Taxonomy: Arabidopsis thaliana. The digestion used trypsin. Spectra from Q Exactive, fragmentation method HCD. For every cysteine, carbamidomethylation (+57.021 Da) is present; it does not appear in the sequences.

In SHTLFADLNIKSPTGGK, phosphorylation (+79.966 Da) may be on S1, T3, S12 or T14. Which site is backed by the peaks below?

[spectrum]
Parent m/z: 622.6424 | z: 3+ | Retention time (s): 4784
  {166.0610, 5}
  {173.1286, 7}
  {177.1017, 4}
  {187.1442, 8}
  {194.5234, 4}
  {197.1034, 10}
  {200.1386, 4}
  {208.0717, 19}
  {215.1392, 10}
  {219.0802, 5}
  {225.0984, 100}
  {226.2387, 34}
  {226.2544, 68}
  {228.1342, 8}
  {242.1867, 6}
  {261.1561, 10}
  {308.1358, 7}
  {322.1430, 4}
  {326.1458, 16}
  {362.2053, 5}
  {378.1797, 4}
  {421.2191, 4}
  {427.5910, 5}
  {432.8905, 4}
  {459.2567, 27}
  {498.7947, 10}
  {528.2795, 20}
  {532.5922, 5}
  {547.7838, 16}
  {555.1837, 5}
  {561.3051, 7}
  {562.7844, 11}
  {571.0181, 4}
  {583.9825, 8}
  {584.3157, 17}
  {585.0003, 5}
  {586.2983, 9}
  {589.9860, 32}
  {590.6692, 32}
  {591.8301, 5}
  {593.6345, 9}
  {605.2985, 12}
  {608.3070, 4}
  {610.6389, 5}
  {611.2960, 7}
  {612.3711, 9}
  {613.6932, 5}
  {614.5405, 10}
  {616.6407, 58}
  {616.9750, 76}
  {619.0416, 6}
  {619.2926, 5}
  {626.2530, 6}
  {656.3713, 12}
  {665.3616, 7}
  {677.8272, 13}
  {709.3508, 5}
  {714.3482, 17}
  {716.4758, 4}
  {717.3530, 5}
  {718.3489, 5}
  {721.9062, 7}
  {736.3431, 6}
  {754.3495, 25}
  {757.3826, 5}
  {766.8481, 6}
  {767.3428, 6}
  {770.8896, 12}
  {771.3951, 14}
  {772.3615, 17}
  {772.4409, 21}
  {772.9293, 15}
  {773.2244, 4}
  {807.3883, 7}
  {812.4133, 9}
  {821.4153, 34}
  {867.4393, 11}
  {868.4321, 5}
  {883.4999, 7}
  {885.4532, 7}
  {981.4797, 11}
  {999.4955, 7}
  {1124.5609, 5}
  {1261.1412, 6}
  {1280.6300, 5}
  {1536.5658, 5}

Modified at S12: SHTLFADLNIKS[+79.9663]PTGGK. Ion evidence (y4 at 362.2053 and y5 at 459.2567) fits S12, not T14. Localization to S12 is in line with b3 at 326.1458, y13 2+ at 714.3482 and b7 at 772.3615; localization to T3 is not. Checked against b2 at 225.0984, b7 at 772.3615 and y15 2+ at 821.4153: S12 fits, no fit for S1.

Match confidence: very high
Interpreted peaks: internal TL-CO (187.1442), a2 (197.1034), internal LN-CO (200.1386), internal TL (215.1392), b2 (225.0984), internal LN (228.1342), internal IK (242.1867), y3 (261.1561), b3-H2O (308.1358), b3 (326.1458), y4 (362.2053), b4-H2O (421.2191), y5 (459.2567), y10-H3PO4 2+ (498.7947), y6-H3PO4 (528.2795), y10 2+ (547.7838), b5 (586.2983), p-H3PO4 3+ (589.9860), y12-H3PO4 2+ (591.8301), y16 3+ (593.6345), y11 2+ (605.2985), p-H2O 3+ (616.6407), p-NH3 3+ (616.9750), y6 (626.2530), y7-H3PO4 (656.3713), y13-H3PO4 2+ (665.3616), y13 2+ (714.3482), y14-H3PO4 2+ (721.9062), y7-H2O (736.3431), y7 (754.3495), y14 2+ (770.8896), y14 2+ 13C (771.3951), b7 (772.3615), y15-H2O 2+ (812.4133), y15 2+ (821.4153), y8 (867.4393), y9-H3PO4 (883.4999), b8 (885.4532), y9 (981.4797), b9 (999.4955), y12 (1280.6300)